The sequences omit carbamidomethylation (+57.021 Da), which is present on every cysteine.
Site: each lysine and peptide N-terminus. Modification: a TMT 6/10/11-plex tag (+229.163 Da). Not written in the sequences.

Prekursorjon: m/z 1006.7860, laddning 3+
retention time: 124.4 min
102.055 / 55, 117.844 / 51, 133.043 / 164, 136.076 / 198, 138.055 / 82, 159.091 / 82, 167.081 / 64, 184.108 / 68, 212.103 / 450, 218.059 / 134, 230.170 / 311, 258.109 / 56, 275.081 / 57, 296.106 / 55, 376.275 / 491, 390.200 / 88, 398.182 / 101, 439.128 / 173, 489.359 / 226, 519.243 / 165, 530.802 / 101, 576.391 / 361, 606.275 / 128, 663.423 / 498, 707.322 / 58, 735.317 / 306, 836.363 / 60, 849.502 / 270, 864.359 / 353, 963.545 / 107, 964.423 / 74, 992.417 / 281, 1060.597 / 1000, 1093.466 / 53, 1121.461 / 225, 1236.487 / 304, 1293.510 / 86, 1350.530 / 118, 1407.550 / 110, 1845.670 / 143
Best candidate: CESEEQEDGGGCYDIPNWSSLK, probability 99%
Modified residues: only the fixed ones
Molecular formula: C121[13C]8H194N30[15N]2O47S2
Error: -2.1 ppm
Cleavages seen: 19 of 21
Protein: Glycogen debranching enzyme (Agl, F8VPN4)
Protein positions: 911-932
Taxon: Mus musculus
Ions assigned:
- y1, 376.275
- y2, 489.359
- y3, 576.391
- y4, 663.423
- y5, 849.502
- y6, 963.545
- y7, 1060.597
- y7++, 530.802
- b1, 390.200
- b2, 519.243
- b3, 606.275
- b4, 735.317
- b5, 864.359
- b6, 992.417
- b7, 1121.461
- b8, 1236.487
- b9, 1293.510
- b10, 1350.530
- b11, 1407.550
- b14, 1845.670
- a4, 707.322
- a5, 836.363
- a6, 964.423
- a7, 1093.466
- internal PN-CO, 184.108
- internal PN, 212.103
- internal GC, 218.059
- internal EQ, 258.109
- internal GGC, 275.081
- internal PNW, 398.182
- internal CYD, 439.128
- E immonium, 102.055
- C(cam) immonium, 133.043
- Y immonium, 136.076
- W immonium, 159.091
- tag ion, 230.170

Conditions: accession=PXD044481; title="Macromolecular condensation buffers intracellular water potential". Taxonomy: Mus musculus. Recorded for this sample: material: primary lung fibroblasts; tmt channels: control, hypoosmotic, hyperosmotic, low temperature, high temperature (duplicates) mixed in one run. The sample was digested using trypsin. The instrument was Q Exactive, and the fragmentation method was HCD.